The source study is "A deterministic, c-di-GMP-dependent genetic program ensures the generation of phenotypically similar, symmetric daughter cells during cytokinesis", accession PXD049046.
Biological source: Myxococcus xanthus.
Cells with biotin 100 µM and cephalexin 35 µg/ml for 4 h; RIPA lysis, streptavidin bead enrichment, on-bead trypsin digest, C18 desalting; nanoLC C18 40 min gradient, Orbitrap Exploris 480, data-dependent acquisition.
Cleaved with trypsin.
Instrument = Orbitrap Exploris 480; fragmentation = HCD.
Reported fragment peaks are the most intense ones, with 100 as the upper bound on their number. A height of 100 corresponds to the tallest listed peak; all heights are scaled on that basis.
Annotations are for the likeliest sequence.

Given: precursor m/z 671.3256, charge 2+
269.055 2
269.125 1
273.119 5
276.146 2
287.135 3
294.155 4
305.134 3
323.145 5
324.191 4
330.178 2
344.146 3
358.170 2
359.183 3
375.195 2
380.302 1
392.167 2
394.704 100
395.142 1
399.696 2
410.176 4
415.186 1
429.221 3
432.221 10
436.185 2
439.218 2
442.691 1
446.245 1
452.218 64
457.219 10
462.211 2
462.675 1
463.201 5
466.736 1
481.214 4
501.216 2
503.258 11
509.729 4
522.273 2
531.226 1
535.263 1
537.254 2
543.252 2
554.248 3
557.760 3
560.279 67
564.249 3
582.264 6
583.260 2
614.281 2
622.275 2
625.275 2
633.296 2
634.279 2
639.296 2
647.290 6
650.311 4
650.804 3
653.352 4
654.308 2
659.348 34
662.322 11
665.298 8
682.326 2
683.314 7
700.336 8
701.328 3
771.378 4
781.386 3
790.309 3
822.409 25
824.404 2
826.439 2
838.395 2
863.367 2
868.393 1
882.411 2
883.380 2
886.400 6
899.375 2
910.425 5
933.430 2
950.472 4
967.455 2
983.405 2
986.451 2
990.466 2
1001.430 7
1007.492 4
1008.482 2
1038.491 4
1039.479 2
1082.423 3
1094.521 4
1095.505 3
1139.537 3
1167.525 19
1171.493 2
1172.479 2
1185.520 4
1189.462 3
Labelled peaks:
m/z 375.195: y3 +AER
m/z 432.221: y4 +G
m/z 359.183: y6^2 +RE
m/z 394.704: y7^2 +A
m/z 452.218: y8^2 +D
m/z 509.729: y9^2 +D
m/z 324.191: b3 +[-17.0265]-QVL
m/z 439.218: b4 +D
m/z 554.248: b5 +D
m/z 625.275: b6 +A
m/z 781.386: b7 +R
m/z 910.425: b8 +E
m/z 967.455: b9 +G
m/z 1038.491: b10 +A
m/z 1167.525: b11 +E
m/z 287.135: y2-NH3
m/z 358.170: y3-NH3
m/z 415.186: y4-NH3
m/z 543.252: y5-H2O
m/z 700.336: y6-NH3
m/z 771.378: y7-NH3
m/z 886.400: y8-NH3
m/z 1001.430: y9-NH3
m/z 501.216: y9-NH3^2
m/z 557.760: y10-NH3^2
m/z 1139.537: a11
m/z 662.322: prec-H2O^2
m/z 344.146: int(LDD)
Proposed peptide: [-17.0265]-QVLDDAREGAER (prob. 99%)
Modifications: cyclisation to pyroglutamate on the N-terminus
Precursor error: +3.4 ppm
Share of listed intensity explained: 46%
Cleavages seen: 9 of 11
Precursor neutral mass: 1340.637 Da